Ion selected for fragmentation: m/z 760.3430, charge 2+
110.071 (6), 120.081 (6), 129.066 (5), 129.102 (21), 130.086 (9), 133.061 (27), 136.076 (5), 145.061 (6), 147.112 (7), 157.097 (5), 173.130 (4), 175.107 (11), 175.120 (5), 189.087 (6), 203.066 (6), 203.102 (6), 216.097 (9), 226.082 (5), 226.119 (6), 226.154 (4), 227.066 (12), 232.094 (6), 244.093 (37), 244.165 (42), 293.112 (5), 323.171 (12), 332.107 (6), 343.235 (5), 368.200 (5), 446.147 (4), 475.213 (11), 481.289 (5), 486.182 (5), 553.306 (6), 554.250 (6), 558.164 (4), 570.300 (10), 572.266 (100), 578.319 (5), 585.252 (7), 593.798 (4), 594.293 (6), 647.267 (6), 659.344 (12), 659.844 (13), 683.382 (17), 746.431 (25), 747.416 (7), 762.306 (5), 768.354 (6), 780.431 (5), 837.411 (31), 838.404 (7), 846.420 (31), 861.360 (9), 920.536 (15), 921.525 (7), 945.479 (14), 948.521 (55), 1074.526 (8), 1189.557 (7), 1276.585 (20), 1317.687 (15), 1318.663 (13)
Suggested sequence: DQSDEVSADETVPK
ID confidence: near certain
Modified residues: none | Error: +1.9 ppm | Explained intensity: 31% | Cleavages seen: 8 of 13 | Stretches of unproven order: D1-Q2, S7-T11
Peaks accounted for: 244.165 -> y2 | 244.093 -> b2 | 846.420 -> y8 | 129.102 -> y1-H2O | 1276.585 -> y12 | 945.479 -> y9 | 227.066 -> b2-NH3 | 216.097 -> a2 | 130.086 -> y1-NH3 | 1074.526 -> y10 | 147.112 -> y1 | 1189.557 -> y11 | 332.107 -> internal SDE | 343.235 -> y3 | 226.082 -> b2-H2O | 226.154 -> y2-H2O | 558.164 -> b5-NH3 | 446.147 -> b4

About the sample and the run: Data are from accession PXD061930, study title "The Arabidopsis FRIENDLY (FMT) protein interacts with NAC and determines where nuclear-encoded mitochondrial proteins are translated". The sample is from Arabidopsis thaliana. Sample details: material: seedlings; time: 8 days growth, 6 h biotin labelling; medium: liquid medium; extract: streptavidin-purified biotinylated proteins, on-bead trypsin digest. For digestion, trypsin was used. The mass spectrometer was Q Exactive Plus.